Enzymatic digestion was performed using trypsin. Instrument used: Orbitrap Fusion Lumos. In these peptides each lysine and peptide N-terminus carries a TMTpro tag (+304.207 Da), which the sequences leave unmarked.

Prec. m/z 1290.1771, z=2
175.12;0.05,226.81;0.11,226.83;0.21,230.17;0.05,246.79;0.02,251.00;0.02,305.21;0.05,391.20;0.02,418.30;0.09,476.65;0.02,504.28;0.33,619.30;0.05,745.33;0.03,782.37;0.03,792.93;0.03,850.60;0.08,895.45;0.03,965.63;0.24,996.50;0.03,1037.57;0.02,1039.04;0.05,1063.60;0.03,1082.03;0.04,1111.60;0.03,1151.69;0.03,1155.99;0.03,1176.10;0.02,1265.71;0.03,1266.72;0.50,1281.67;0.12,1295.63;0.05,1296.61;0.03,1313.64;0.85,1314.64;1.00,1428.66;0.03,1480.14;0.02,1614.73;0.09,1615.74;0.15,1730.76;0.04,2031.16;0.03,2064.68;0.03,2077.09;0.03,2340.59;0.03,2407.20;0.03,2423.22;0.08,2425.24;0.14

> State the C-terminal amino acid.
It is arginine (R).

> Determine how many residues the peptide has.
Number of residues: 17.

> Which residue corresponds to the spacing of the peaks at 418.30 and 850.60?
The peaks are 432.30 apart, matching lysine (K) with a TMTpro tag with residue mass 432.30.

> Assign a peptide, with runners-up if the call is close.
LKDGEDPGYTLYDLSER (confidence 99%)

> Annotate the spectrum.
175.12 is y1+, 391.20 is y3+, 504.28 is y4+, 619.30 is y5+, 782.37 is y6+, 895.45 is y7+, 996.50 is y8+, 1313.64 is y11+, 1428.66 is y12+, 1614.73 is y14+, 418.30 is b1+, 850.60 is b2+, 965.63 is b3+, 1151.69 is b5+, 1266.72 is b6+, 1295.63 is y11-H2O+, 1296.61 is y11-NH3+, 1281.67 is parent-NH3++, 305.21 is cleaved tag, 1314.64 is y11+ isotope, 1615.74 is y14+ isotope

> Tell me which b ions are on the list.
b1, b2, b3, b5 and b6.

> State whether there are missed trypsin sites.
The number of missed sites is 1: after K2.